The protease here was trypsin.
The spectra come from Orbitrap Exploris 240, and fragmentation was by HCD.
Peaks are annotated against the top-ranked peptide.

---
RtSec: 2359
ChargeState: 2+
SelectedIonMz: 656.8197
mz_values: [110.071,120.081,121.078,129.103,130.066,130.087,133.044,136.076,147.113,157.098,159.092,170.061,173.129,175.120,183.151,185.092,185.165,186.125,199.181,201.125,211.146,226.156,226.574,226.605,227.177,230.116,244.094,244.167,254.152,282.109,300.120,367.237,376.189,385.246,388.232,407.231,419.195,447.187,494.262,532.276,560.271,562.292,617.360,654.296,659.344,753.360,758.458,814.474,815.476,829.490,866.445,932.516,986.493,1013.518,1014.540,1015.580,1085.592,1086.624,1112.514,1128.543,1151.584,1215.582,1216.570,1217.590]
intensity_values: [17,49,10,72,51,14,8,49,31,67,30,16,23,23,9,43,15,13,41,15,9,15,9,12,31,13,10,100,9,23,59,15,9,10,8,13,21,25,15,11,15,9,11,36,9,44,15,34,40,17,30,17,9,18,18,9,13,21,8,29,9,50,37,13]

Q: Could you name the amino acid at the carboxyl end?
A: Residue: lysine (K).

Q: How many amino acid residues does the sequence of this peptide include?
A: The peptide is 11 residues long.

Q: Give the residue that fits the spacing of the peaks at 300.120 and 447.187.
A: For a gap of 147.067, the match is phenylalanine (F), with residue mass 147.068.

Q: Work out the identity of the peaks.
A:
  147.113 y1 +K
  244.167 y2 +P
  407.231 y3 +Y
  494.262 y4 +S
  654.296 y5 +C(cam)
  753.360 y6 +V
  866.445 y7 +L
  1013.518 y8 +F
  1128.543 y9 +D
  1215.582 y10 +S
  185.092 b2 +PS
  300.120 b3 +D
  447.187 b4 +F
  560.271 b5 +L
  659.344 b6 +V
  129.103 y1-18
  130.087 y1-17
  226.156 y2-18
  282.109 b3-18
  157.098 a2
  419.195 a4
  532.276 a5
  376.189 int DFL
  120.081 immonium F
  133.044 immonium C(cam)
  136.076 immonium Y

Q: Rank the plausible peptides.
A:
1. PSDFLVC(cam)SYPK (very high, 99%)

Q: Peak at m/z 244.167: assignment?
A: m/z 244.167 is labelled y2, which refers to the last 2 residues (PK), charge 1+.